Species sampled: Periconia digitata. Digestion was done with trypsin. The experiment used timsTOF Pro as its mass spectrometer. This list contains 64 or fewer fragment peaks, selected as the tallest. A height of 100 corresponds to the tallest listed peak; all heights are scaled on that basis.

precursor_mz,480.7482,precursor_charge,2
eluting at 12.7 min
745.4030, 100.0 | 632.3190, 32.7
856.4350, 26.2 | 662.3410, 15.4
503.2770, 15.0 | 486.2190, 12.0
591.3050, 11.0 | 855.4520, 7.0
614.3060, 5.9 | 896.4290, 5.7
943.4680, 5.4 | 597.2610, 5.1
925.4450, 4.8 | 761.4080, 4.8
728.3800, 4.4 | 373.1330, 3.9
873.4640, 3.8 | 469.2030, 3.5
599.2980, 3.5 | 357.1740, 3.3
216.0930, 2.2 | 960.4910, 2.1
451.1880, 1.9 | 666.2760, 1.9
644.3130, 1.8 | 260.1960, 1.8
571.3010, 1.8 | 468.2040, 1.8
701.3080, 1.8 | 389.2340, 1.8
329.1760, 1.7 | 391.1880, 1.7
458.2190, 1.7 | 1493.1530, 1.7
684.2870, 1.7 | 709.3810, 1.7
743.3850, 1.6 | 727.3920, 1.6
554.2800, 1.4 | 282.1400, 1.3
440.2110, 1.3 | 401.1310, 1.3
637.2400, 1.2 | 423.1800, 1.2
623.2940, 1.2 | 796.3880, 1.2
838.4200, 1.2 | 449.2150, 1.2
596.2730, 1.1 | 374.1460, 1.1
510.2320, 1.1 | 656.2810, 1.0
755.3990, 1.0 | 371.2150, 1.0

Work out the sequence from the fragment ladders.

Precursor m/z 480.7482, charge 2+, neutral mass 959.482 Da.

y-ion ladder, read starting at the C-terminus, from H2O plus a proton (19.018):
y2 260.1960: +241.1782 = a gap that fits K + L/I (order open)
y3 389.2340: +129.0380 = E
y4 503.2770: +114.0430 = N
y5 632.3190: +129.0420 = E
y6 745.4030: +113.0840 = L/I
y7 873.4640: +128.0610 = Q
Gap from the last y ion to MH+: 87.03 = S

Start at 1.007 (a proton) and follow the b series from the N-terminus:
b2 216.0930: +215.0857 = a gap that fits N + T, or Q + S (order open)
b3 329.1760: +113.0830 = L/I
b4 458.2190: +129.0430 = E
b6 701.3080: +243.0890 = a gap that fits D + Q, or E + N, or G + W (order open)
From the final b ion to the full peptide (MH+, water subtracted): 241.17 = a gap that fits K + L/I (order open)

Result: SQLENE[241.1782], incomplete where a mass is shown. Mass does not tell L from I, so L stands for either.

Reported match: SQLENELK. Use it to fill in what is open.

Gap 241.1782 -> LK (241.179)
Calculated mass 959.492 Da; observed 959.482 Da.

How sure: 99%
Fragment assignments: y6 = 745.4030, y5 = 632.3190, y7-NH3 = 856.4350, y4 = 503.2770, y7-H2O = 855.4520, y5-H2O = 614.3060, y6-NH3 = 728.3800, internal ENE = 373.1330, y7 = 873.4640, internal LEN = 357.1740, b2 = 216.0930, precursor = 960.4910, y2 = 260.1960, b6 = 701.3080, y3 = 389.2340, b3 = 329.1760, b4 = 458.2190, b6-NH3 = 684.2870, y6-H2O = 727.3920, b4-H2O = 440.2110, b7-H2O = 796.3880
Probable second peptide in the scan: EAVASITDR, charge 2, m/z 481.25; its peaks: y3 = 391.1880, b6 = 571.3010, y5 = 591.3050, y6 = 662.3410, y7 = 761.4080